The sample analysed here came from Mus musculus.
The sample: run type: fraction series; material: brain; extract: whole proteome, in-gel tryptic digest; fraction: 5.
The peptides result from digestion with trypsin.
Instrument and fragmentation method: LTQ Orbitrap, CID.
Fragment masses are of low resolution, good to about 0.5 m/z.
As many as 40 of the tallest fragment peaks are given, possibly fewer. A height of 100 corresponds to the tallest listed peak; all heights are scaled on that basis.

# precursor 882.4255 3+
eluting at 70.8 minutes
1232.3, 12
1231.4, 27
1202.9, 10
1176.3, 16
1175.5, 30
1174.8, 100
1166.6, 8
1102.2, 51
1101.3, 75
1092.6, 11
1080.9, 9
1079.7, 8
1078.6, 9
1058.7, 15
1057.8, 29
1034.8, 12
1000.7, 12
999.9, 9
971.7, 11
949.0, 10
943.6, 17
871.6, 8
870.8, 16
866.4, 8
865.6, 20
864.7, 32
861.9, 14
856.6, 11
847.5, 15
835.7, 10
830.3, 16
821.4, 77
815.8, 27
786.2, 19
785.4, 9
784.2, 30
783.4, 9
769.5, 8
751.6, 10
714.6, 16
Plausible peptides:
* ALLFSN[+0.9840]NSQELHPDPFQAEDPFK (speculative, 35%)
* ALLFSNNSQ[+0.9840]ELHPDPFQAEDPFK (speculative, 25%)
* ALLFSNNSQELHPDPFQ[+0.9840]AEDPFK (speculative, 15%)
* ALLFSNN[+0.9840]SQELHPDPFQAEDPFK (speculative, 10%)
* other (speculative, 15%)
Localization is not certain.
Observed mass: 2644.255 Da
Fragment assignments under the best match: 1078.6 is y9 | 714.6 is y12²⁺ +HPD | 835.7 is y14²⁺ +EL | 999.9 is y17²⁺ +NSQ | 1057.8 is y18²⁺ +N[+0.9840] | 1101.3 is y19²⁺ +S | 1174.8 is y20²⁺ +F | 1231.4 is y21²⁺ +L | 821.4 is y21³⁺ | 784.2 is b14²⁺